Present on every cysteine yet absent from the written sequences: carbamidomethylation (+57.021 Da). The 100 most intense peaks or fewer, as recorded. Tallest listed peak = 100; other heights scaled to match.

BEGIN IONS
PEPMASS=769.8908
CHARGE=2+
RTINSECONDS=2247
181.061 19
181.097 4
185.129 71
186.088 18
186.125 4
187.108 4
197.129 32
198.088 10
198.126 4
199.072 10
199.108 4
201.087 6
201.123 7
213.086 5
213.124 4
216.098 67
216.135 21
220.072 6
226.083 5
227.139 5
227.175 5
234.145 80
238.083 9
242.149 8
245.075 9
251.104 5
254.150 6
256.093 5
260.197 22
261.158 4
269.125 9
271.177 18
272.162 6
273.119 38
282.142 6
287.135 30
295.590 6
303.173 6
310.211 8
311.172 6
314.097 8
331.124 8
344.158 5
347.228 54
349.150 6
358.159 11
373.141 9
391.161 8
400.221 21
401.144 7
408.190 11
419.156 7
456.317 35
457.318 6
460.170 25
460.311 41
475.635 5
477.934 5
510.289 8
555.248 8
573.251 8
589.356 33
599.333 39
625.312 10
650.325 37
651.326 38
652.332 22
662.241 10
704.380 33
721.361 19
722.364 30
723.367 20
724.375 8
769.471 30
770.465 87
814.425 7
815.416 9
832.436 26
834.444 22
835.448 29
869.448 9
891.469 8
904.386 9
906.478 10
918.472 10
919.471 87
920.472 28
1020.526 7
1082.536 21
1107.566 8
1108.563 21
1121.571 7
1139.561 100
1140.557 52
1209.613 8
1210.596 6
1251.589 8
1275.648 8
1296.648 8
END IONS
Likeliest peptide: LASQGYSQDELLSK
Posterior probability: 0.99
Modifications: none | Formula: C66H107N17O25 | Monoisotopic mass: 1537.7624 Da | Precursor error: +3.0 ppm | Explained intensity: 53% | Bonds covered: 11 of 13 | Neutral mass: 1537.767 Da
Marked peaks: 185.129 b2; 186.088 QG internal; 198.088 SQ-H2O internal; 201.123 LS internal; 216.098 SQ internal; 216.135 y2-H2O; 227.175 LL internal; 234.145 y2; 245.075 DE internal; 251.104 YS internal; 254.150 b3-H2O; 269.125 ASQ-H2O internal; 272.162 b3; 273.119 SQG internal; 287.135 ASQ internal; 331.124 SQD internal; 344.158 ASQG internal; 347.228 y3; 349.150 QGY internal; 358.159 DEL internal; 400.221 b4; 460.170 SQDE internal; 460.311 y4; 589.356 y5; 625.312 y11-H2O++; 704.380 y6; 814.425 y7-H2O; 815.416 y7-NH3; 832.436 y7; 919.471 y8; 920.472 y8 iso1; 1082.536 y9; 1139.561 y10; 1140.557 y10 iso1

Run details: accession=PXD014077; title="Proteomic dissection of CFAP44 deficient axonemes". Organism: Leishmania mexicana MHOM/GT/2001/U1103. Conditions of this sample: strain: MHOM/GT/2001/U1103 Cas9 T7; material: flagellar skeletons (axonemes) of promastigotes; genotype: parental (Cas9 T7); extract: detergent- and salt-insoluble flagellar skeleton fraction. Proteins were digested with trypsin. Spectra from Q Exactive, fragmentation method HCD.